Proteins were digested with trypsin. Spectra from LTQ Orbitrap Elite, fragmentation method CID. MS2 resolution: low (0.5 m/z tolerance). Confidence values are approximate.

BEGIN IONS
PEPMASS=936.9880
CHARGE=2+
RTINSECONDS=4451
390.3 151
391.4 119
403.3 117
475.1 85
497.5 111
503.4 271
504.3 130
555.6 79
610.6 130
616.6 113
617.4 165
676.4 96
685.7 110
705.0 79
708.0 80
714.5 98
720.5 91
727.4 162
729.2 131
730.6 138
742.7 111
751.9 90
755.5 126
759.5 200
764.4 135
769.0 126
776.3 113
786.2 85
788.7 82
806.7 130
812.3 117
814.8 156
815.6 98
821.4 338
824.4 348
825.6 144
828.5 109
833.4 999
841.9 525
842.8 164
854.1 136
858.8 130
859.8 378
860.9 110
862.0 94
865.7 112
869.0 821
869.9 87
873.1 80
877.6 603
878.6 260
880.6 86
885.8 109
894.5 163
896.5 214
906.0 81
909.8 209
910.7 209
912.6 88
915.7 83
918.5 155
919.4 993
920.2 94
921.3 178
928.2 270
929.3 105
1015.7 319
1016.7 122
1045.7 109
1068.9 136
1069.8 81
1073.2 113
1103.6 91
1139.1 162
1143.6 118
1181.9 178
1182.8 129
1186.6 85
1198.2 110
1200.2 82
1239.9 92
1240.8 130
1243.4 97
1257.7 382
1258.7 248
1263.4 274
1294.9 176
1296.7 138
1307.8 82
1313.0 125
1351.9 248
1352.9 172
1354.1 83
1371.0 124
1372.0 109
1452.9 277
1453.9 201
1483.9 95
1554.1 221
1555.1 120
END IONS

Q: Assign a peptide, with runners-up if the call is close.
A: ILYLINQGEHLGTTEAT (confidence 0.99)

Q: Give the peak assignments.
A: 1015.7 [y_10] | 1143.6 [y_11 +Q] | 1257.7 [y_12 +N] | 1371.0 [y_13 +I] | 1483.9 [y_14 +L] | 742.7 [y_14^2] | 390.3 [b_3 +ILY] | 503.4 [b_4 +L] | 616.6 [b_5 +I] | 730.6 [b_6 +N] | 858.8 [b_7 +Q] | 915.7 [b_8 +G] | 1181.9 [b_10 +EH] | 1294.9 [b_11 +L] | 1351.9 [b_12 +G] | 1452.9 [b_13 +T] | 1554.1 [b_14 +T] | 877.6 [b_16^2 +EA] | 403.3 [y_4-H2O] | 928.2 [prec-H2O^2] | 1016.7 [y_10 13C] | 1182.8 [b_10 13C] | 1258.7 [y_12 13C] | 1352.9 [b_12 13C] | 1372.0 [y_13 13C] | 1453.9 [b_13 13C] | 1555.1 [b_14 13C]

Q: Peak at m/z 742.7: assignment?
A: Peak m/z 742.7 -> y_14^2: the last 14 residues (LINQGEHLGTTEAT), charge 2+.

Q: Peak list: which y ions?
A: y10, y11, y12, y13 and y14.